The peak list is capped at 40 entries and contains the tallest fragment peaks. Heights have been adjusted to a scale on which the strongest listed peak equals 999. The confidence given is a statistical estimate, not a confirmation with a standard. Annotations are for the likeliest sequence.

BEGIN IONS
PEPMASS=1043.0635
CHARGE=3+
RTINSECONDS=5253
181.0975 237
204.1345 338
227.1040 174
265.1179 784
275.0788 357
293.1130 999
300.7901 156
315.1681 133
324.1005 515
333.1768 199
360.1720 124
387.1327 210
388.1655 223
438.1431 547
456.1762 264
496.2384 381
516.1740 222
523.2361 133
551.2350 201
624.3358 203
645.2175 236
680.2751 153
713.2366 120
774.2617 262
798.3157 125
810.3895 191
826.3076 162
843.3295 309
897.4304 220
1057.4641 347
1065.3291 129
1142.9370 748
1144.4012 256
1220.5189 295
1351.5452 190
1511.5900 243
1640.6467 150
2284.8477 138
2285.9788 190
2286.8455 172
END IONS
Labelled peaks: 204.1345 y(2) +GK, 333.1768 y(3) +E, 496.2384 y(4) +Y, 624.3358 y(5) +K, 810.3895 y(7) +GE, 897.4304 y(8) +S, 1057.4641 y(9) +C[Carbamidomethyl], 1220.5189 y(10) +Y, 1351.5452 y(11) +M, 1511.5900 y(12) +C[Carbamidomethyl], 1640.6467 y(13) +E, 2284.8477 y(18), 1142.9370 y(18)(2+), 293.1130 b(2) +YE, 456.1762 b(3) +Y, 843.3295 b(6) +C[Carbamidomethyl]NI, 315.1681 y(3)-18, 826.3076 b(6)-17, 265.1179 a(2), 227.1040 internal-PE, 275.0788 internal-C[Carbamidomethyl]N, 324.1005 internal-YC[Carbamidomethyl], 387.1327 internal-PEC[Carbamidomethyl], 388.1655 internal-C[Carbamidomethyl]NI, 438.1431 internal-YC[Carbamidomethyl]N, 516.1740 internal-PEC[Carbamidomethyl]E, 645.2175 internal-PEC[Carbamidomethyl]EE, 774.2617 internal-PEC[Carbamidomethyl]EEE
Top hit: YEYC[Carbamidomethyl]NIPEC[Carbamidomethyl]EEEC[Carbamidomethyl]MYC[Carbamidomethyl]SGEKYEGK (secure, 99%)
Mods: carbamidomethylation on C4, carbamidomethylation on C9, carbamidomethylation on C13 and carbamidomethylation on C16
Chemical formula: C130H187N31O49S5
Monoisotopic mass: 3126.1697 Da
Precursor mass error: -0.3 ppm
Share of listed intensity explained: 82%
Backbone bonds with an ion: 14 of 23
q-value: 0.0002
Source protein: Plasminogen (Plg, Q01177)
Species: Rattus norvegicus

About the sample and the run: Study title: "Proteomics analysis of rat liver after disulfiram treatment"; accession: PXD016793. Organism of origin: Rattus norvegicus. Recorded for this sample: strain: Sprague-Dawley; material: liver; treatment: disulfiram; dose: 100 mg/kg body weight; medium: standard diet; time: 12 weeks. The proteins were cleaved with trypsin. How were the spectra acquired? On Q Exactive, using HCD.